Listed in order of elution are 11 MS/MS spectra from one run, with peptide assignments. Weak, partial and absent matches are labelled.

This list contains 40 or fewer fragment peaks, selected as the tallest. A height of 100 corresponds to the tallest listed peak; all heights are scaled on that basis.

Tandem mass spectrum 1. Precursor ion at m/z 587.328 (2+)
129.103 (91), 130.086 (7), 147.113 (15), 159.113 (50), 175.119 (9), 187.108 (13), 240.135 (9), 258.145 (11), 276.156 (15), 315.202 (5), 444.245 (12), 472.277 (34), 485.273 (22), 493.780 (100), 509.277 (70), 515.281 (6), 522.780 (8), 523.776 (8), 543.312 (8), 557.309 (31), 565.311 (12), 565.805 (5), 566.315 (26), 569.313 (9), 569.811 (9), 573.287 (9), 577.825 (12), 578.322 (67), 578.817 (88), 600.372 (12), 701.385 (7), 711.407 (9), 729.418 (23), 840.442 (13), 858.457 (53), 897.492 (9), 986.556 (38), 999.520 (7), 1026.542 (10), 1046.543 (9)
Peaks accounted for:
147.113	y1
276.156	y2
472.277	y4
600.372	y5
729.418	y6
858.457	y7
986.556	y8
493.780	y8++
543.312	y9++
187.108	b2
315.202	b3
444.245	b4
573.287	b5
701.385	b6
1026.542	b9
129.103	y1-H2O
130.086	y1-NH3
258.145	y2-H2O
711.407	y6-H2O
840.442	y7-H2O
485.273	y8-NH3++
159.113	a2
577.825	precursor-H2O++
578.322	precursor-NH3++
515.281	int KEEK
Top hit: SVKEEKPVEK with an M+1 precursor (confidence 0.90)
Source protein: Replication protein A (rpa, Q6LYF9)
Position in protein: 267-276
Organism: Methanococcus maripaludis

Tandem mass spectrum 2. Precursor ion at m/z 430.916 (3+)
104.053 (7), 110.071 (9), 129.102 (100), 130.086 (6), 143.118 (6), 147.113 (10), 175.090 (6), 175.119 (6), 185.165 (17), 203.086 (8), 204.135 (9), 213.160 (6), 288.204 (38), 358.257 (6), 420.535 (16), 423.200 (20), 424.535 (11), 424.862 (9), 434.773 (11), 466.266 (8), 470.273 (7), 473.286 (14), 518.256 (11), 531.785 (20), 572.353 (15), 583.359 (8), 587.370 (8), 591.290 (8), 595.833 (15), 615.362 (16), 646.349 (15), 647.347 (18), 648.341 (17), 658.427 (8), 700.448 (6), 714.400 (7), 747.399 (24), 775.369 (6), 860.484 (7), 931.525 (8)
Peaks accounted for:
175.119	y1
288.204	y2
518.256	y4
646.349	y5
747.399	y6
860.484	y7
931.525	y8
466.266	y8++
531.785	y9++
595.833	y10++
104.053	imm(M)
647.347	y5 M+1
Top hit: VKMAITKDDIR with an M+1 precursor (confidence 0.99)
Source protein: Large ribosomal subunit protein eL19 (rpl19e, Q6LXD5)
Position in protein: 31-41
Organism: Methanococcus maripaludis

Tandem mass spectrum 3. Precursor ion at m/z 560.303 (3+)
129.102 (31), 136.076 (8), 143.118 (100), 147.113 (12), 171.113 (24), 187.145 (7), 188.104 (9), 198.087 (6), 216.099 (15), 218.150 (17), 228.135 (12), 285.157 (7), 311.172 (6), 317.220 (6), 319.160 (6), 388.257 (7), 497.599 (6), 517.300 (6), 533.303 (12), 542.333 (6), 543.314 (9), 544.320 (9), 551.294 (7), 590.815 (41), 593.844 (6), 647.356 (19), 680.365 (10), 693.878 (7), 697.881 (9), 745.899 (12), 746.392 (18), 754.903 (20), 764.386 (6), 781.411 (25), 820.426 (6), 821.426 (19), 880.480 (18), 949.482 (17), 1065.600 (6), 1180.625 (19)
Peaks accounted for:
147.113	y1
218.150	y2
317.220	y3
388.257	y4
517.300	y5
680.365	y6
781.411	y7
880.480	y8
1065.600	y10
533.303	y10++
1180.625	y11
590.815	y11++
647.356	y12++
697.881	y13++
754.903	y14++
171.113	b2
285.157	b3
129.102	y1-H2O
764.386	y7-NH3
745.899	y14-H2O++
746.392	y14-NH3++
143.118	a2
188.104	int NT-CO
198.087	int NT-H2O
216.099	int NT
228.135	int LN
136.076	imm(Y)
Top hit: GLNTLN(+0.98)GKVTYEAVAK (confidence 0.80); else GLNTIN(+0.98)GKVTYEAVAK (confidence 0.10)

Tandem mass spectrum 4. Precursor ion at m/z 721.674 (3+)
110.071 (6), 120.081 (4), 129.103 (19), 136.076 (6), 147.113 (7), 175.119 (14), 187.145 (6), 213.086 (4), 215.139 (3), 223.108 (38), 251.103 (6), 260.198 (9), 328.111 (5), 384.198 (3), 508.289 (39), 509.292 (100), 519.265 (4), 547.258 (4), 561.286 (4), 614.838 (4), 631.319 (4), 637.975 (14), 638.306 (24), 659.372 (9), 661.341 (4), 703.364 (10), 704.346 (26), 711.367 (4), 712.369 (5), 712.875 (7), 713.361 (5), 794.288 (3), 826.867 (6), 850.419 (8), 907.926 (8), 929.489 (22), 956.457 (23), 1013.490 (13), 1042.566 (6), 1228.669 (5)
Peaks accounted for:
147.113	y1
260.198	y2
711.367	y12++
850.419	y14++
907.926	y15++
956.457	y16++
637.975	y16+++
251.103	b2
129.103	y1-H2O
223.108	a2
136.076	imm(Y)
638.306	y16+++ M+1
Top hit: SYPDDYSTDIEKNKMDLK with an M+1 precursor (confidence 0.90)
Source protein: Proteasome-activating nucleotidase (pan, Q6LWR0)
Position in protein: 2-19
Organism: Methanococcus maripaludis

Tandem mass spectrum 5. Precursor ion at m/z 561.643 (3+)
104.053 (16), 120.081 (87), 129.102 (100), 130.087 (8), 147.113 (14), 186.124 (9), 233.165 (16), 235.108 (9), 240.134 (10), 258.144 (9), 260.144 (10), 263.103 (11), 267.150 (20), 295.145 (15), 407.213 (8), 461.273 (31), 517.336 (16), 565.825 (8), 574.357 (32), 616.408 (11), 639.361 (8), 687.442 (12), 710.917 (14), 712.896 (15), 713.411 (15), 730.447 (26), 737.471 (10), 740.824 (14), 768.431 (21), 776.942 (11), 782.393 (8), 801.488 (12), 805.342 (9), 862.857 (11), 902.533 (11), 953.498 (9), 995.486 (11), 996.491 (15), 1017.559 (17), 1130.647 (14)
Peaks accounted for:
147.113	y1
461.273	y4
574.357	y5
687.442	y6
263.103	b2
995.486	b9
129.102	y1-H2O
130.087	y1-NH3
258.144	y2-H2O
235.108	a2
120.081	imm(F)
996.491	b9 M+1
Top hit: FDVEKGTFAILGKEK with an M+1 precursor (confidence 0.90)
Source protein: Type 2 DNA topoisomerase 6 subunit A (top6A, Q6LXB5)
Position in protein: 99-113
Organism: Methanococcus maripaludis

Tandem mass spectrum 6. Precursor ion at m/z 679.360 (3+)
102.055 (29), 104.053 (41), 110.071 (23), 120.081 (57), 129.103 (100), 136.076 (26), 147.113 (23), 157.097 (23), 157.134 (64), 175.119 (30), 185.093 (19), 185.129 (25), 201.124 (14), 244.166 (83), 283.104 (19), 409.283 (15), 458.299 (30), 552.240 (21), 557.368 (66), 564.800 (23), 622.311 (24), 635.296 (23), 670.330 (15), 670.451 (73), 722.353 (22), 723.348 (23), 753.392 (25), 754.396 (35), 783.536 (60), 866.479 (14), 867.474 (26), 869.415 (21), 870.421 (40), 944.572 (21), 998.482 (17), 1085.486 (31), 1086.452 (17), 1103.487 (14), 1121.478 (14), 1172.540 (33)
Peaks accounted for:
147.113	y1
244.166	y2
458.299	y4
557.368	y5
670.451	y6
783.536	y7
129.103	y1-H2O
283.104	b3-H2O
1103.487	b11-H2O
552.240	b11-H2O++
102.055	a1
201.124	int VT
104.053	imm(M)
120.081	imm(F)
Top hit: EGNSSAKFENGMLIVTLPK with an M+1 precursor (confidence 0.90)
Source protein: Heat shock protein Hsp20 (hsp20, Q6LZE5)
Position in protein: 124-142
Organism: Methanococcus maripaludis

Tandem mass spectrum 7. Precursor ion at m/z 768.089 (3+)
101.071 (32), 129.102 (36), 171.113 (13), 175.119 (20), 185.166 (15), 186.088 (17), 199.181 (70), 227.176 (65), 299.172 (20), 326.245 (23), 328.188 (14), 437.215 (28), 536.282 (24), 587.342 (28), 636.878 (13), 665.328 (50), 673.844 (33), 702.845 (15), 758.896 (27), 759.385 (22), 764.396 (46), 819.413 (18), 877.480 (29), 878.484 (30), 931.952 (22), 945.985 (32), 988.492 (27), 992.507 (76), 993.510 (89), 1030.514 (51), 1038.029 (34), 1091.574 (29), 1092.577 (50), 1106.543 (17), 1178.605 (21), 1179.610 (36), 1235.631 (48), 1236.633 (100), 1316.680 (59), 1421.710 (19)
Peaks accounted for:
175.119	y1
1030.514	y8
819.413	y14++
945.985	y17++
587.342	b12++
636.878	b13++
Top hit: KLGLPVGSGIHNVPSAWDWLR (confidence 0.90)
Source protein: Tetrahydromethanopterin S-methyltransferase subunit H (mtrH, Q6LWY7)
Position in protein: 218-238
Organism: Methanococcus maripaludis

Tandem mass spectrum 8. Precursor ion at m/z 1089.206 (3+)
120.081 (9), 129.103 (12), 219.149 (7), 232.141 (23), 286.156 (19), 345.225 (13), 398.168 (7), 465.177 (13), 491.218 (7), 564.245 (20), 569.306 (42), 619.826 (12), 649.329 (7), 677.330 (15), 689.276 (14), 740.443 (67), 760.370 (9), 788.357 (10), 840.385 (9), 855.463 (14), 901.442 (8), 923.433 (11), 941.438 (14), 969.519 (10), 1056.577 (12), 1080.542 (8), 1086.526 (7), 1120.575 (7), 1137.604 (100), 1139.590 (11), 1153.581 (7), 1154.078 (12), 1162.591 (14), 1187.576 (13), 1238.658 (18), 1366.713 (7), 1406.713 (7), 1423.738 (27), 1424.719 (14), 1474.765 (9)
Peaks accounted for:
232.141	y2
345.225	y3
740.443	y7
855.463	y8
969.519	y9
1137.604	y11
569.306	y11++
1238.658	y12
619.826	y12++
1366.713	y13
1423.738	y14
1162.591	y23++
286.156	b2
564.245	b4
677.330	b5
840.385	b6
941.438	b7
1120.575	y11-NH3
1406.713	y14-NH3
1153.581	y23-H2O++
1154.078	y23-NH3++
923.433	b7-H2O
398.168	int PAND
465.177	int WYD
120.081	imm(F)
Top hit: VWYDIYTPQSFGGDVIGQTPANDPANLIGR with an M+1 precursor (confidence 0.90)
Source protein: Small ribosomal subunit protein eS1 (rps3ae, Q6LZG0)
Position in protein: 23-52
Organism: Methanococcus maripaludis

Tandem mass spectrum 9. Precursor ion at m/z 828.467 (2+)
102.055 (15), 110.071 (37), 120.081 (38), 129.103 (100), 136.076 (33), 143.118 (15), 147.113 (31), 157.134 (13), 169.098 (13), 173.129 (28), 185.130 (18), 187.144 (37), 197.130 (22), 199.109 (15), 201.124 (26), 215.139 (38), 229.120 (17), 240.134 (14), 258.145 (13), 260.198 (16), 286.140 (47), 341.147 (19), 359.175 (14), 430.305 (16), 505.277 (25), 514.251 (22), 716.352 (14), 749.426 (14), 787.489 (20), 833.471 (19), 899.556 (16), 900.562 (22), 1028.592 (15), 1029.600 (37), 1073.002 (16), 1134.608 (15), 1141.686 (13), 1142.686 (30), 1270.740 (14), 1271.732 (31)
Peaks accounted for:
147.113	y1
260.198	y2
430.305	y4
899.556	y8
1028.592	y9
1141.686	y10
1270.740	y11
286.140	b3
514.251	b5
129.103	y1-H2O
258.145	a3
102.055	imm(E)
900.562	y8 M+1
1029.600	y9 M+1
1142.686	y10 M+1
Top hit: GDIVEIEIENIGILK with an M+1 precursor (confidence 0.99)
Source protein: 5-oxopent-3-ene-1,2,5-tricarboxylate decarboxylase (hpcE, Q6M0X4)
Position in protein: 184-198
Organism: Methanococcus maripaludis

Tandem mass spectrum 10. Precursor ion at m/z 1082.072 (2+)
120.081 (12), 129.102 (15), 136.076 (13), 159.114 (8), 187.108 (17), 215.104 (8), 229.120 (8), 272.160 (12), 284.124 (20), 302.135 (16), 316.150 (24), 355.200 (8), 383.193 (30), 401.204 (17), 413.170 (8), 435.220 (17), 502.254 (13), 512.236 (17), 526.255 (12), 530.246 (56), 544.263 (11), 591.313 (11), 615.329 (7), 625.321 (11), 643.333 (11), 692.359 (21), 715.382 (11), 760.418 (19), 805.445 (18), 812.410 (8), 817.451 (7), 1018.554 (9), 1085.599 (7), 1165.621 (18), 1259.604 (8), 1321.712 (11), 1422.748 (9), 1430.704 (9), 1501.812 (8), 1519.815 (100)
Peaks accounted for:
435.220	y5
591.313	y7
692.359	y8
805.445	y9
1018.554	y11
1165.621	y12
1321.712	y14
1422.748	y15
1519.815	y16
760.418	y16++
215.104	b2
302.135	b3
401.204	b4
530.246	b5
643.333	b6
129.102	y1-H2O
1501.812	y16-H2O
284.124	b3-H2O
383.193	b4-H2O
512.236	b5-H2O
625.321	b6-H2O
187.108	a2
502.254	a5
229.120	int VE
272.160	int ITG
316.150	int SVE
355.200	int PTGV
120.081	imm(F)
Top hit: DVSVEIPTGVFNVITGVSGSGK with an M+1 precursor (confidence 0.99)
Source protein: UvrABC system protein A (uvrA, Q6LZA0)
Position in protein: 622-643
Organism: Methanococcus maripaludis

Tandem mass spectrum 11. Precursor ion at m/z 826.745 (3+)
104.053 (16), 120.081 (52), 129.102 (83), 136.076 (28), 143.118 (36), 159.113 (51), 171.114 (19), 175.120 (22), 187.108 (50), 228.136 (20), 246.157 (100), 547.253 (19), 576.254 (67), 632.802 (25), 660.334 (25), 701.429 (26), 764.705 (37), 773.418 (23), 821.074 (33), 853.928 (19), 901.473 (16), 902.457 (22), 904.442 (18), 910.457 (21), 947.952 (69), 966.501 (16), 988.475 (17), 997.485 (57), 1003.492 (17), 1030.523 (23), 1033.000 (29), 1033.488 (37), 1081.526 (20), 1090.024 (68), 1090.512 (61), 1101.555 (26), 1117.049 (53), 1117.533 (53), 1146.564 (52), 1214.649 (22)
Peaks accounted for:
175.120	y1
246.157	y2
547.253	y5
660.334	y6
773.418	y7
902.457	y8
1030.523	y9
1101.555	y10
1214.649	y11
904.442	y16++
947.952	y17++
997.485	y18++
1033.000	y19++
1090.024	y20++
1146.564	y21++
187.108	b2
988.475	y18-H2O++
159.113	a2
821.074	precursor-NH3+++
143.118	int AV-CO
171.114	int AV
228.136	int LN
Top hit: SVLNAVSNVNDIIAQELIGEDAR + a calcium ion in place of two protons (+37.947 Da) (site open) (confidence 0.90)
Source protein: Enolase (eno, Q6M075)
Position in protein: 65-87
Organism: Methanococcus maripaludis

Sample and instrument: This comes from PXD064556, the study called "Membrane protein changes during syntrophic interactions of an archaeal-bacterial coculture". The study covers Nitratidesulfovibrio vulgaris str. Hildenborough and Methanococcus maripaludis S2. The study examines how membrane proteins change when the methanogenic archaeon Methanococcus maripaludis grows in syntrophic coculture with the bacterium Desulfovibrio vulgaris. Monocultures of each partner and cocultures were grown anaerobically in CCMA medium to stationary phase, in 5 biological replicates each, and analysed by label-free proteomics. Sample conditions: treatment: monoculture; material: whole cells; medium: CCMA medium, anaerobic, 37 °C; time: stationary phase. The digest was prepared with trypsin. Fragmentation: HCD; instrument: Orbitrap Exploris 480.